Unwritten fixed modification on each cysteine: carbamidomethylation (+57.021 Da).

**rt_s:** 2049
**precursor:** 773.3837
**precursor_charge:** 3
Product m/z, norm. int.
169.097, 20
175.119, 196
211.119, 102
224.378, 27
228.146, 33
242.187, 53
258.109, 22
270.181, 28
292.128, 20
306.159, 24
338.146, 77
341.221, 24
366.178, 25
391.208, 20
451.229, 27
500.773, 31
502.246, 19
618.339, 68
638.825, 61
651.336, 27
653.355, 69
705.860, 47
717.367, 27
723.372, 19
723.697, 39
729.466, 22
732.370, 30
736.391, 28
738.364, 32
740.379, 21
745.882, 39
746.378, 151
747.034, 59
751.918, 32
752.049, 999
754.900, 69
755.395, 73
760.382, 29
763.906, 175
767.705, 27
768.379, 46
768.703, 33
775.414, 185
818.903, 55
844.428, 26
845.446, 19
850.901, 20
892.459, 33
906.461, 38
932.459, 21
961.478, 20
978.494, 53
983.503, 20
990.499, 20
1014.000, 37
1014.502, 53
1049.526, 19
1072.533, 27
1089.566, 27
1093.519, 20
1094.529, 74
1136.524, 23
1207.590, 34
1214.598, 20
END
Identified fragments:
m/z 175.119: y1
m/z 211.119: b2-17
m/z 228.146: b2
m/z 306.159: y2
m/z 391.208: b3
m/z 500.773: b8^2
m/z 502.246: b4-17
m/z 618.339: b5
m/z 638.825: b10^2
m/z 653.355: y5
m/z 736.391: y6-64
m/z 752.049: p-64^3
m/z 767.705: p-17^3
m/z 818.903: y14-64^2
m/z 844.428: b7
m/z 850.901: y14^2
m/z 978.494: y9-64
m/z 983.503: b8-17
Interpretation: ARYQVPERFEGGQM[+15.9949]PLHMR (prob. 0.99)
Calculated monoisotopic mass: 2317.1208 Da
Precursor error: +3.6 ppm
Organism: Streptomyces peucetius
Measured neutral mass: 2317.129 Da

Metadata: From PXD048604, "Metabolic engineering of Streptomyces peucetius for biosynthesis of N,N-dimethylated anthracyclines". The origin of the sample is Streptomyces peucetius subsp. caesius. Digest: trypsin. Fragmentation was carried out by HCD, with Q Exactive HF as the instrument.